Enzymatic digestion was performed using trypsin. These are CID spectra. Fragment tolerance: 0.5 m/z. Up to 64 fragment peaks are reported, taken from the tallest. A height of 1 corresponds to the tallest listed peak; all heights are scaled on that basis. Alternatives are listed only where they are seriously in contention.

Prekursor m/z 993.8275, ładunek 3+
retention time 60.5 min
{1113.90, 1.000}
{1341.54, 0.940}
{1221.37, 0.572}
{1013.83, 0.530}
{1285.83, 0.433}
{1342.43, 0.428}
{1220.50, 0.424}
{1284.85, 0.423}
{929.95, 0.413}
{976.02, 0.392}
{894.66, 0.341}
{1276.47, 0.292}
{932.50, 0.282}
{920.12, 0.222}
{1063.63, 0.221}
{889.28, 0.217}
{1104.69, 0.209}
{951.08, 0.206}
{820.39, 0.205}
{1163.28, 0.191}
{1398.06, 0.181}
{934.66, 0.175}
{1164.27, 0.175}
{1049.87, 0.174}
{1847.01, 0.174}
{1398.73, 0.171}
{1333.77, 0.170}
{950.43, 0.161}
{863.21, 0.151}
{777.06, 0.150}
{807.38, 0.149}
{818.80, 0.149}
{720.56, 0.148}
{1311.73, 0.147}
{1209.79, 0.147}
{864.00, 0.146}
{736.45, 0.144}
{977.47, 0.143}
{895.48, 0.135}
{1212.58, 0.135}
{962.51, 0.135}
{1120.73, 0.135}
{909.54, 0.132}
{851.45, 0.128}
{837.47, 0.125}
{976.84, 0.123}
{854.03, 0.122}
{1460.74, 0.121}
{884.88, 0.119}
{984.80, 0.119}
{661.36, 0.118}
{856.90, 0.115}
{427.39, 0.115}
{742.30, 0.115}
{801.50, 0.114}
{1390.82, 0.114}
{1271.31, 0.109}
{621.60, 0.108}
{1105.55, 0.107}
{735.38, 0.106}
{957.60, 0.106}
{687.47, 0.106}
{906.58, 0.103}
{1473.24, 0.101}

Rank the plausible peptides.
NALLENVTVADDGKIDFDDKSVTENTR (high, 90%)

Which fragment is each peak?
934.66: y8
1049.87: y9 +D
1311.73: y11 +FD
863.21: y15(2+)
1013.83: y18(2+) +ADD
1113.90: y20(2+) +TV
1163.28: y21(2+) +V
1220.50: y22(2+) +N
1284.85: y23(2+) +E
1341.54: y24(2+) +L
894.66: y24(3+)
1398.06: y25(2+) +L
932.50: y25(3+)
1104.69: y20-18(2+)
736.45: b7-18
837.47: b8-18

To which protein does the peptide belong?
Phosphoenolpyruvate carboxykinase (ATP) (pckA, A0A1M6AEM9, Butyrivibrio fibrisolvens), residues 301 to 327.

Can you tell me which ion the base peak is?
The m/z 1113.90 peak is y20(2+), meaning the last 20 residues (TVADDGKIDFDDKSVTENTR), charge 2+.

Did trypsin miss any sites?
After K14 and K20; 2 in total.